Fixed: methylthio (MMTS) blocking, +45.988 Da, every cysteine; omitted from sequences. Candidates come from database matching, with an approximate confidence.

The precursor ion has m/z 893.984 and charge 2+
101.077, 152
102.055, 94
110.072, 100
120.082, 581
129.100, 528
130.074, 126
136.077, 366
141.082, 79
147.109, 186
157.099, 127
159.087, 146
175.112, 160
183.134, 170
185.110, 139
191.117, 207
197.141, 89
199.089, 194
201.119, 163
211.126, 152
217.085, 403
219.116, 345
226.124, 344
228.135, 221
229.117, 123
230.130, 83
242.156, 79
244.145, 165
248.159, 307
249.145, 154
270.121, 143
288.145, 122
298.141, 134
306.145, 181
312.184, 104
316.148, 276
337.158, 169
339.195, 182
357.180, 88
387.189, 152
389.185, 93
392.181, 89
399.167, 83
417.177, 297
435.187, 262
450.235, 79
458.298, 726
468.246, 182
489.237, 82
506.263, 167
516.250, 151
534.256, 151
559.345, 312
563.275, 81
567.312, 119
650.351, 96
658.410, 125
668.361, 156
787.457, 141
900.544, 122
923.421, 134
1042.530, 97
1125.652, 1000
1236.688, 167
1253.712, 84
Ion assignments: y2 +TK = 248.159; y4 +PI = 458.298; y5 +T = 559.345; y6 +V = 658.410; y7 +E = 787.457; y8 +L = 900.544; y10 +PQ = 1125.652; y11 +Q = 1253.712; b3 +FAS = 306.145; b4 +E = 435.187; b5 +V = 534.256; y11-NH3 = 1236.688; b4-H2O = 417.177; b5-H2O = 516.250; a2 = 191.117; a5 = 506.263; internal-VQ = 228.135; internal-EV = 229.117; internal-SEV-H2O = 298.141; internal-SEV = 316.148; internal-ASEV = 387.189; internal-PQLE = 468.246; internal-PQLEV = 567.312; internal-PQLEVT = 668.361; immonium E = 102.055; immonium F = 120.082
Plausible peptides:
1. FASEVQPQLEVTPITK 99%
Formula: C81H131N19O26 | Calculated mass: 1785.9513 Da | Share of listed intensity explained: 51% | Stretches of unproven order: F1-S3, P7-Q8, P13-I14, T15-K16

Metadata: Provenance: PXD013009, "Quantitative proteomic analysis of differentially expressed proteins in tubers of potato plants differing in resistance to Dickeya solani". The specimen is from Solanum tuberosum. Recorded for this sample: material: tuber tissue. Protease: trypsin. Spectra from Q Exactive.